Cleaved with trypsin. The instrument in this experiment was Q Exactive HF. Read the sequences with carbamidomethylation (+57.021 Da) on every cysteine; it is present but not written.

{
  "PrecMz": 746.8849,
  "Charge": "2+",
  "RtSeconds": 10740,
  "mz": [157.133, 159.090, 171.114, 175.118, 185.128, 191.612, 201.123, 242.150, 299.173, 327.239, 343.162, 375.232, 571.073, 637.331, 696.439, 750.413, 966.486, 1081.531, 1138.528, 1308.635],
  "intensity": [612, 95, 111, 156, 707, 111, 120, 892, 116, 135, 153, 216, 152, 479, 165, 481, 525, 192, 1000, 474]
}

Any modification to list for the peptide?
Nope.

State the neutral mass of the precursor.
In daltons, 1491.755, from (m/z − 1.00728) × 2.

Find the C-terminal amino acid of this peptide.
It is arginine (R).

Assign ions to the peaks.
[(175.12, "y(1) +R"), (375.23, "y(3) +SL"), (637.33, "y(5) +FD"), (750.41, "y(6) +I"), (966.49, "y(8) +SE"), (1081.53, "y(9) +D"), (1138.53, "y(10) +G"), (1308.64, "y(12) +GL"), (185.13, "b(2) +AL"), (242.15, "b(3) +G"), (157.13, "a(2)"), (171.11, "internal-LG"), (201.12, "internal-SL"), (343.16, "internal-GLGD")]

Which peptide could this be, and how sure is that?
ALGLGDSEIFDSLR (0.99)

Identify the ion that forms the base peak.
The peak at m/z 1138.528 is y(10): the last 10 residues (GDSEIFDSLR), charge 1+.

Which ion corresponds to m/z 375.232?
m/z 375.232 is labelled y(3), which refers to the last 3 residues (SLR), charge 1+.

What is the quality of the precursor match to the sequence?
Calc. m/z 746.8857, error -1.1 ppm.

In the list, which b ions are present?
b2 and b3.